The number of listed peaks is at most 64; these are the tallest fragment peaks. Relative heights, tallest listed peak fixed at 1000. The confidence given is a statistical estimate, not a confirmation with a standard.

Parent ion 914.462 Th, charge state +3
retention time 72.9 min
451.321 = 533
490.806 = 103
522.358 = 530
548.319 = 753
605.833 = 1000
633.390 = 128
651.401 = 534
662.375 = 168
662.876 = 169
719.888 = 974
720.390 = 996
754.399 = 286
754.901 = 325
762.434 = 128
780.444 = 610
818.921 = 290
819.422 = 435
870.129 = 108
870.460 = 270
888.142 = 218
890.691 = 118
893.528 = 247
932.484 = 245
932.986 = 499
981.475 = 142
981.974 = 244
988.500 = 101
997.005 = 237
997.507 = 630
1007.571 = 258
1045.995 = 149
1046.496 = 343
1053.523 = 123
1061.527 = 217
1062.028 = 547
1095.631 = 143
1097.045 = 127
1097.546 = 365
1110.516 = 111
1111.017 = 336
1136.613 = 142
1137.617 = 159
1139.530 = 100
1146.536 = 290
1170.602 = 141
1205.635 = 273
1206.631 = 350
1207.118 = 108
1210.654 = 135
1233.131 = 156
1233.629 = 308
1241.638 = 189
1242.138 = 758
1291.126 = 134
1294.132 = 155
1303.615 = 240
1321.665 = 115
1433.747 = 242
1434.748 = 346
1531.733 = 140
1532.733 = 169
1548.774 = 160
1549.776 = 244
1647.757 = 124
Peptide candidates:
- (tmtpro)-NK(tmtpro)EDDLDS(ph)ENLEEAK(tmtpro)	99%
Formula: C94[13C]21H189N22[15N]6O45P | Share of listed intensity explained: 71% | Bonds covered: 12 of 14 | Source protein: Uncharacterized protein (PF3D7_1345400, A0A5K1K9F6) | Species: Plasmodium falciparum | Measured neutral mass: 2740.364 Da
Peak annotations: 451.321 y1; 522.358 y2; 651.401 y3; 780.444 y4; 893.528 y5; 1007.571 y6; 1136.613 y7; 1303.615 y8; 1531.733 y10; 490.806 b3²⁺; 1095.631 b4; 548.319 b4²⁺; 1210.654 b5; 605.833 b5²⁺; 662.375 b6²⁺; 719.888 b7²⁺; 981.475 b11²⁺; 1045.995 b12²⁺; 1110.516 b13²⁺; 633.390 y3-H2O; 762.434 y4-H2O; 1205.635 y8-H3PO4; 1433.747 y10-H3PO4; 1548.774 y11-H3PO4; 754.399 b8-H3PO4²⁺; 818.921 b9-H3PO4²⁺; 932.484 b11-H3PO4²⁺; 997.005 b12-H3PO4²⁺; 1061.527 b13-H3PO4²⁺; 1097.045 b14-H3PO4²⁺; 662.876 b6²⁺ 13C; 720.390 b7²⁺ 13C; 754.901 b8-H3PO4²⁺ 13C; 819.422 b9-H3PO4²⁺ 13C; 932.986 b11-H3PO4²⁺ 13C; 981.974 b11²⁺ 13C; 1046.496 b12²⁺ 13C; 1137.617 y7 13C; 1206.631 y8-H3PO4 13C; 1434.748 y10-H3PO4 13C; 1532.733 y10 13C; 1549.776 y11-H3PO4 13C

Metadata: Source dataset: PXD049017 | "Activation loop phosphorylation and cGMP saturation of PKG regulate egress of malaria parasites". Species of origin: Plasmodium falciparum 3D7. Sample conditions: strain: 3D7; material: schizonts; treatment: compound 2 for 2 h then washout for 15 min; extract: phosphopeptides (SMOAC TiO2 and Fe-NTA), high pH reversed-phase fraction; tmt mix: PKG-GFP control, pkg T695A and pkg T695E lines (rapamycin treated), 3 biological x 2 technical replicates; fraction: 4. The digest was prepared with trypsin. Acquisition details: instrument Orbitrap Eclipse, fragmentation CID.